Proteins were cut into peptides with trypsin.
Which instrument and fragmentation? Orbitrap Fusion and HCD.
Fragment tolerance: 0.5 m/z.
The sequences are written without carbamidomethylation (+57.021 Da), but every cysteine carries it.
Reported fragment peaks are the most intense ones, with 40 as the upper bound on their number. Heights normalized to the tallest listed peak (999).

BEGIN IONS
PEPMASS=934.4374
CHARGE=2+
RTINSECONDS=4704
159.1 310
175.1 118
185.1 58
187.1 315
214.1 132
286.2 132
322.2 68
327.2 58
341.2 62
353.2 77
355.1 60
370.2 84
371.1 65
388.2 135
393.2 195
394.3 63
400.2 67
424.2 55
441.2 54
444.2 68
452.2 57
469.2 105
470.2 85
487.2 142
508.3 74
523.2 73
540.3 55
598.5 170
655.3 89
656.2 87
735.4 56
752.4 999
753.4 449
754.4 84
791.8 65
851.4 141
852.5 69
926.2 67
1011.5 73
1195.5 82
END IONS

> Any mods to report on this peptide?
No.

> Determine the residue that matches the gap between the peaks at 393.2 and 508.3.
The step is 115.1; aspartate (D) has residue mass 115.0 and matches it.

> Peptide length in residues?
It has 17 residues.

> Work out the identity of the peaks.
a2+	159.1
y1+	175.1
b2+	187.1
b3+	286.2
y2+	322.2
y3+	393.2
y3+ 13C	394.3
b4+	400.2
y4+	508.3
b6-H2O+	540.3
y10++	598.5
y5+ or b7-H2O+	655.3
y6-NH3+	735.4
y6+	752.4
y6+ 13C	753.4
y14++	791.8
y7+	851.4
y7+ 13C	852.5
y8+	1011.5
y10+	1195.5

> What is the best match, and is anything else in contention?
SVVNGTDPSCVPFDAFR - very high, 99%

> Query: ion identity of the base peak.
What appears at m/z 752.4 is y6+, namely the last 6 residues (PFDAFR), charge 1+.